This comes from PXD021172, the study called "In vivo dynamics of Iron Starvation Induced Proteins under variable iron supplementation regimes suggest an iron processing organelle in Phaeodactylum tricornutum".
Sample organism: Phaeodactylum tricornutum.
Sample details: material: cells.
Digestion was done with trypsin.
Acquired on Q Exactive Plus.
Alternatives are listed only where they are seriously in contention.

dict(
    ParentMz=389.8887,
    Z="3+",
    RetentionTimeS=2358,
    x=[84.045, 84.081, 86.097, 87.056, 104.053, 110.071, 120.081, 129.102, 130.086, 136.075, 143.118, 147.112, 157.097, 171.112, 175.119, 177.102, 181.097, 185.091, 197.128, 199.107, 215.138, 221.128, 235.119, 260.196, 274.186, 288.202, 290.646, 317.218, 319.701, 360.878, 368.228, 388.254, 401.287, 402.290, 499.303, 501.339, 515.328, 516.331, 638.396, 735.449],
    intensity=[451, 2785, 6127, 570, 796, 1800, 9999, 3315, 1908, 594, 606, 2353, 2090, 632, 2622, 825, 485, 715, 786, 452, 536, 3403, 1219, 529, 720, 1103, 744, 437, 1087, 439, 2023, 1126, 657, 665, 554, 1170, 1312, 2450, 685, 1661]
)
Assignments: {"120.081": "imm(F)", "86.097": "imm(L/I)", "129.102": "y1-H2O", "84.081": "imm(K-NH3)", "147.112": "y1", "157.097": "a2", "368.228": "y7(2+)", "130.086": "y1-NH3", "110.071": "imm(H)", "735.449": "y7", "235.119": "internal PH", "501.339": "y5", "388.254": "y4", "319.701": "y6(2+)", "185.091": "b2", "638.396": "y6", "171.112": "internal GL", "143.118": "internal GL-CO", "260.196": "y2", "181.097": "internal PT-H2O", "199.107": "internal PT", "360.878": "y10(3+)", "317.218": "y3"}
Sequence: SPTFPHLAGLK
Probability correct: 0.99
Chemical formula: C55H86N14O14; Calculated monoisotopic mass: 1166.6448 Da; Error: -0.4 ppm; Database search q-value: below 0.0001; Protein: glutamate synthase (ferredoxin) (PHATRDRAFT_56605, B7FPU3); Location: 1058-1068; Measured neutral mass: 1166.644 Da; Residues the ladder does not order: T3-F4